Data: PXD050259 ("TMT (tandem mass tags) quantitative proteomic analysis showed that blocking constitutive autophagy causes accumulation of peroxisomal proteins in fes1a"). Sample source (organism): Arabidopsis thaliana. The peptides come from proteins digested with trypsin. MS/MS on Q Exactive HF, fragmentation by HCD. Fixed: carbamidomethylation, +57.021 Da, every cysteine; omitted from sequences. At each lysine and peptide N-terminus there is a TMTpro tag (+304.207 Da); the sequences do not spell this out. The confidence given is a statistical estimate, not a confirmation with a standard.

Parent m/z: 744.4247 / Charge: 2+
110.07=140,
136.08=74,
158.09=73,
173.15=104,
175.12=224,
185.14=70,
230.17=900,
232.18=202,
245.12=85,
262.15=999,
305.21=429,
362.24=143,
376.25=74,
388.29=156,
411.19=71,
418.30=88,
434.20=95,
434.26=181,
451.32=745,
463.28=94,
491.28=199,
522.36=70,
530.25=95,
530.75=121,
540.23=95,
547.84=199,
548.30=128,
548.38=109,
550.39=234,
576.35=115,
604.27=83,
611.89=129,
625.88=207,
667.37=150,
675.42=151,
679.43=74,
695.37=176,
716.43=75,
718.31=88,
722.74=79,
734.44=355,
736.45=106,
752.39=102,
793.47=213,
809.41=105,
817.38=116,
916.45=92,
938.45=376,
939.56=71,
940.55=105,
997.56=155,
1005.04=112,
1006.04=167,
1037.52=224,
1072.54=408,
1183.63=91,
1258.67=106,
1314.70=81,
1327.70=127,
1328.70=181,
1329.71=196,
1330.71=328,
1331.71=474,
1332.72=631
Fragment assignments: 451.32 is y1 | 550.39 is y2 | 679.43 is y3 | 736.45 is y4 | 793.47 is y5 | 940.55 is y6 | 997.56 is y7 | 362.24 is b1 | 491.28 is b2 | 548.30 is b3 | 695.37 is b4 | 752.39 is b5 | 809.41 is b6 | 938.45 is b7 | 1037.52 is b8 | 463.28 is a2 | 667.37 is a4 | 305.21 is whole tag
Ranking:
1. GEGFGGEVK, probability 99%
Modified residues: only the fixed ones | Chemical formula: C54[13C]14H108N12[15N]4O20 | Mass error: +4.8 ppm | Share of listed intensity explained: 30% | Protein match: Glutamyl-tRNA(Gln) amidotransferase subunit A, chloroplastic/mitochondrial (GATA, Q9LI77) | Residues: 391-399 | Organism: Arabidopsis thaliana | Observed mass: 1486.835 Da | Stretches of unproven order: none